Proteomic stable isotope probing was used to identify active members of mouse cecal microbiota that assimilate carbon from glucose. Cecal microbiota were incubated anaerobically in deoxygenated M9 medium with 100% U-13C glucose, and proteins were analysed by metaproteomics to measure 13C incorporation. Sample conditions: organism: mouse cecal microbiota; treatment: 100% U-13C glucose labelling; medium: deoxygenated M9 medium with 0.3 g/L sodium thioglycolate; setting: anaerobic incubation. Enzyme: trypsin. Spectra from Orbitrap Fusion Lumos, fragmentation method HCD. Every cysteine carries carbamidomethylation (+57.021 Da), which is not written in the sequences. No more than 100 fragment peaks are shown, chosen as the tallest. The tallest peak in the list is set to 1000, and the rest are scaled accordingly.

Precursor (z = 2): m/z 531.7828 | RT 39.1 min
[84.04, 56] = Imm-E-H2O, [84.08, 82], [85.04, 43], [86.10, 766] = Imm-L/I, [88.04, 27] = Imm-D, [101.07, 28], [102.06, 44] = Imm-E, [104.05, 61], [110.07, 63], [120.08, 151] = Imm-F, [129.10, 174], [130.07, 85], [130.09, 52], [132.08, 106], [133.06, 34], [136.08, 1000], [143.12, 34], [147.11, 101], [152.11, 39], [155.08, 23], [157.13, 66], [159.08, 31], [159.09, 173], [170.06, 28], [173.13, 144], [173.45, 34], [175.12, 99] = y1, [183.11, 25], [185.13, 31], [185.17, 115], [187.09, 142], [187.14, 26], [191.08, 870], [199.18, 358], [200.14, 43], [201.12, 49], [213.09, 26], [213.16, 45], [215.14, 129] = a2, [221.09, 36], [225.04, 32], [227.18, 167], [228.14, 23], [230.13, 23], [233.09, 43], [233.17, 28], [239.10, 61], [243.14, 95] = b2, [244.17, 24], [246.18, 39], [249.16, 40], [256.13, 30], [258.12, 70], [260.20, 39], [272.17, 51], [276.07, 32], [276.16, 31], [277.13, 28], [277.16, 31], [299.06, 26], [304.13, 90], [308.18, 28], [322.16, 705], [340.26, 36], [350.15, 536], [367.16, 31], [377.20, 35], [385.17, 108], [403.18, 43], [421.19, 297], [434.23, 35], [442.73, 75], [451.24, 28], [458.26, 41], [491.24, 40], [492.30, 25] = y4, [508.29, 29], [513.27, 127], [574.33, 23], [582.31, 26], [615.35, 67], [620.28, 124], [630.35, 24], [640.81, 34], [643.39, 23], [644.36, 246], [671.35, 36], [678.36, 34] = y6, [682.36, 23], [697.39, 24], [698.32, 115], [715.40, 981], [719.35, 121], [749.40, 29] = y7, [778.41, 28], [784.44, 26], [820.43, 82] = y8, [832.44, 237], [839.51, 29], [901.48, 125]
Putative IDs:
1. LEAAADFGLR, probability 90%
PTMs: none | Share of listed intensity explained: 14% | Bonds covered: 5 of 9 | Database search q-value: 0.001 | Observed mass: 1061.551 Da | Stretches of unproven order: L1-E2, A5-D6, F7-L9
Probably mixed in: YWAIPGTEK (2+, m/z 532.77): y1 = 147.11 | y2 = 276.16 | b2 = 350.15 | y3 = 377.20 | b3 = 421.19 | y4 = 434.23 | y6 = 644.36 | y7 = 715.40 | y8 = 901.48